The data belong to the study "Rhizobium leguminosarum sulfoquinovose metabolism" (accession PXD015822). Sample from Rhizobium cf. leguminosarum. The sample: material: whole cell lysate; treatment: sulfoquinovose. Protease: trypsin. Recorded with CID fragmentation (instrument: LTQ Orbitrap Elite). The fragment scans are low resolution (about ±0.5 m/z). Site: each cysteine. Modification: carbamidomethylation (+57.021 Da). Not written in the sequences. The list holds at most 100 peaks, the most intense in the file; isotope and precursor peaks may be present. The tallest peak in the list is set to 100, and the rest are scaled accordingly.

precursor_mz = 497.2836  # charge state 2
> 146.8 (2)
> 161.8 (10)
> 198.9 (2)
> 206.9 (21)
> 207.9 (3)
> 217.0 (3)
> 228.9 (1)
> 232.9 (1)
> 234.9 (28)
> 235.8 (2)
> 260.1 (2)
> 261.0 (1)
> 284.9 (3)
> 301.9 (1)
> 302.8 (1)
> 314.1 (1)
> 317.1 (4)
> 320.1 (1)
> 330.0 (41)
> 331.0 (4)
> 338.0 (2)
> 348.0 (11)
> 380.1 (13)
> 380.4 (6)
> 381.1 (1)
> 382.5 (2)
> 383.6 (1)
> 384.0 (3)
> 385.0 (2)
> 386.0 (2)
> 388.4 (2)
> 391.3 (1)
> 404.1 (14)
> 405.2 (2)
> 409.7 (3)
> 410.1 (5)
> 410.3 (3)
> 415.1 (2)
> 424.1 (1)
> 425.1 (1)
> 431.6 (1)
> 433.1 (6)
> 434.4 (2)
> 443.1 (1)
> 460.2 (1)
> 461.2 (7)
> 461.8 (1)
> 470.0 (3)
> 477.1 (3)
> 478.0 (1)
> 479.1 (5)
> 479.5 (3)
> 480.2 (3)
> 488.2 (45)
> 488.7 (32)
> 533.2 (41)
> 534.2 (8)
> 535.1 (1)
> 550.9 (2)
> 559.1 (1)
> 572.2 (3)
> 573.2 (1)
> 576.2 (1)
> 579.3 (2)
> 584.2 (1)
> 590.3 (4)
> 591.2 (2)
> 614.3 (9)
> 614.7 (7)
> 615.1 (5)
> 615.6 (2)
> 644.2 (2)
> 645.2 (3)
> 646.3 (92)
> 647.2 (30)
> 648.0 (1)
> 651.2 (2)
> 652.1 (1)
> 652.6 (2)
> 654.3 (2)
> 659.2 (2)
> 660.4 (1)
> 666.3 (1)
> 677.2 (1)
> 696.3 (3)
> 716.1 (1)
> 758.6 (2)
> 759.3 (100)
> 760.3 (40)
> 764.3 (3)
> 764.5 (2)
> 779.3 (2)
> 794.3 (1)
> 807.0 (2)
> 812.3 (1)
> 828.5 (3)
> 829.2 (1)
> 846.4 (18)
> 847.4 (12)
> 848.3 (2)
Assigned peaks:
- y2, 260.1
- y3, 317.1
- y4, 404.1
- y5, 533.2
- y6, 646.3
- y7, 759.3
- y7++, 380.1
- y8, 846.4
- b2, 234.9
- b3, 348.0
- b4, 461.2
- b5, 590.3
- b8, 847.4
- b2-H2O, 217.0
- b3-H2O, 330.0
- b5-H2O, 572.2
- a2, 206.9
- p-H2O++, 488.2
- y4 isotope, 405.2
- y5 isotope, 534.2
- b5-H2O isotope, 573.2
- b5 isotope, 591.2
- y6 isotope, 647.2
- y7 isotope, 760.3
- b8 isotope, 848.3
Peptide: FSIIESGLK - 99%
Mods: none
Formula: C46H76N10O14
Monoisotopic mass: 992.5542 Da
Intensity explained: 72%
Backbone bonds with an ion: 8 of 8
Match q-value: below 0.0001
Stretches of unproven order: none